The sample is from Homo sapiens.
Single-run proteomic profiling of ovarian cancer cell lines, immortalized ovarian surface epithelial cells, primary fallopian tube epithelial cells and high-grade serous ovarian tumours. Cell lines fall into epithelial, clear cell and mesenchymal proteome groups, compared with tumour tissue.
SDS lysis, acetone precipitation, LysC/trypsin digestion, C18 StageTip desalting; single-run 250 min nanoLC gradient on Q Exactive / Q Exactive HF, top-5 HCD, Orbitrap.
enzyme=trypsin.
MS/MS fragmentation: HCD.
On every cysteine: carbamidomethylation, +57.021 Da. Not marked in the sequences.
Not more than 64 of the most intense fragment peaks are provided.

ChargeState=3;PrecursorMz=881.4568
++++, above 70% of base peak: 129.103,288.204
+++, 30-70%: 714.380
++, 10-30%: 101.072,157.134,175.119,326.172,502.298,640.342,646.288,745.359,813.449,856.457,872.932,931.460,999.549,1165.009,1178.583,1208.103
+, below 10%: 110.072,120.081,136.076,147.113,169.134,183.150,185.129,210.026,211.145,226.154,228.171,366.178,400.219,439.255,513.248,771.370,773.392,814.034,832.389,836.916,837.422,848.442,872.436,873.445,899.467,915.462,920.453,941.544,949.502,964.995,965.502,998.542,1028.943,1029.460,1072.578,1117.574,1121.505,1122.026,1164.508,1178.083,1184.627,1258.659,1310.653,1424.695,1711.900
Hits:
1) VKGDMDVSVPKVEGEMKVPDVDIR, probability 0.99
Modifications: none
Share of listed intensity explained: 53%
Cleavages seen: 14 of 23
Protein's organism: Homo sapiens
Observed mass: 2641.349 Da
Assigned peaks: 175.119 y1; 211.145 b2-NH3; 226.154 PK internal; 228.171 b2; 288.204 y2; 400.219 b4; 502.298 y4; 513.248 b5-H2O; 646.288 b6; 714.380 y6; 745.359 b7; 813.449 y7; 832.389 b8; 856.457 y15++; 915.462 b17++; 931.460 b9; 941.544 y8; 949.502 y17++; 964.995 b18++; 965.502 b18++ 13C; 1072.578 y9; 1178.083 b22++; 1178.583 b22++ 13C; 1208.103 y22++; 1258.659 y11; 1711.900 y15